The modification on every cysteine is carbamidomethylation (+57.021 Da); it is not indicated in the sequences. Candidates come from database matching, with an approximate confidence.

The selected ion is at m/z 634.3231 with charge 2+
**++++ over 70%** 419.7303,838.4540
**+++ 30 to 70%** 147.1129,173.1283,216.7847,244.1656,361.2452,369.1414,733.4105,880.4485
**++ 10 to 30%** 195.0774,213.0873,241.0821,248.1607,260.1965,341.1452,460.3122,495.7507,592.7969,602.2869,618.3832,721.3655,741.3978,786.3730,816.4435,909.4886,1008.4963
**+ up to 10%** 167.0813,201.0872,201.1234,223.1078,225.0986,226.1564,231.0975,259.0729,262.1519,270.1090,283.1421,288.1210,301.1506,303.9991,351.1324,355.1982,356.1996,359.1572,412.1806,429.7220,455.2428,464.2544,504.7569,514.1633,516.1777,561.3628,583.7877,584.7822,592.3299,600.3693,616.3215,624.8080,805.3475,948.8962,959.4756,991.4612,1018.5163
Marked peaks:
ion	m/z
b2	201.0872
b3-H2O	270.1090
int PAGG	283.1421
b3	288.1210
b4-H2O	341.1452
b4	359.1572
b5-H2O	412.1806
y10(2+)	419.7303
y11(2+)	455.2428
y9	741.3978
y10	838.4540
y11	909.4886
Peptide: AESAAPPAGGGLGGR (90%)
Mods: none
Precursor mass error: -0.0 ppm
Matched intensity: 27%
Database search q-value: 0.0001
Source protein: Dpy-19 like C-mannosyltransferase 1 (DPY19L1, F1N3H6)
Organism: Bos taurus
Residues the ladder does not order: A1-E2, P7-R15
Likely also present: EEQM(+15.99)DGTVTLK (2+), giving y1 147.1129, y2 260.1965, y3 361.2452, y4 460.3122, y5 561.3628, y6 618.3832, y7 733.4105, y8 880.4485

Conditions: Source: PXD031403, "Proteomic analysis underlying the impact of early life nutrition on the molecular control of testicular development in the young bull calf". Sample origin: Bos taurus. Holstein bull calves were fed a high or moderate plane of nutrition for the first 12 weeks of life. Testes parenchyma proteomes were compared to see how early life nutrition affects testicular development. Experimental condition: material: testes parenchyma. The protease here was trypsin. Peptides were fragmented with HCD and the spectra were recorded on Q Exactive.